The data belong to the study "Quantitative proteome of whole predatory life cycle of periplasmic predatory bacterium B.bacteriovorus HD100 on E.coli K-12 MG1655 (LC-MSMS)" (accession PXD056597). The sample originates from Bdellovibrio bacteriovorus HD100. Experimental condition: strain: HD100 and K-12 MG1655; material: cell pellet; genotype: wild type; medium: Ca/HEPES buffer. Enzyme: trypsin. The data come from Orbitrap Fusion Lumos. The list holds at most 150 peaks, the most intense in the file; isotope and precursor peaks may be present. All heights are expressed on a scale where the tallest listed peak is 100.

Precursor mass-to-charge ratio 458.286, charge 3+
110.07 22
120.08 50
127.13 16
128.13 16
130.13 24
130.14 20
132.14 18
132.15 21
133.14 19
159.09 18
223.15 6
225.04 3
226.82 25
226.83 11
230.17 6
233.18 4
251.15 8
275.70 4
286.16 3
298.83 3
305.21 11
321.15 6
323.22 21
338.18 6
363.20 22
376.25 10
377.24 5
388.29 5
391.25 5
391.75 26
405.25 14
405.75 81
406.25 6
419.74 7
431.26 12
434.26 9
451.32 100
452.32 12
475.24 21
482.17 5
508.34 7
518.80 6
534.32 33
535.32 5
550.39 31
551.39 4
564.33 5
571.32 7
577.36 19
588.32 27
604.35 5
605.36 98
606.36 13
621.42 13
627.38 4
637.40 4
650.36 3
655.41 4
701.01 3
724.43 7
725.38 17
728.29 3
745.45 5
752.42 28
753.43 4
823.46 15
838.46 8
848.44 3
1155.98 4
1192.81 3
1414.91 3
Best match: (+304.21)-ATGAFAVK(+304.21)
Chance of being right: 0.99
Mods: a TMTpro tag on the N-terminus and a TMTpro tag on K8
Backbone bonds with an ion: 6 of 7
Protein's organism: Bdellovibrio bacteriovorus
Order not shown by the fragments: T2-G3
Peak identities: 451.32 (y1 +K(+304.21)), 550.39 (y2 +V), 275.70 (y2²⁺), 621.42 (y3 +A), 376.25 (b1 +(+304.21)-A), 534.32 (b3 +TG), 605.36 (b4 +A), 752.42 (b5 +F), 823.46 (b6 +A), 577.36 (a4), 724.43 (a5), 120.08 (Imm-F), 305.21 (tag ion), 127.13 (reporter ion), 128.13 (reporter ion), 130.13 (reporter ion), 130.14 (reporter ion), 132.14 (reporter ion), 132.15 (reporter ion), 133.14 (reporter ion), 452.32 (y1 13C), 535.32 (b3 13C), 551.39 (y2 13C), 606.36 (b4 13C), 753.43 (b5 13C)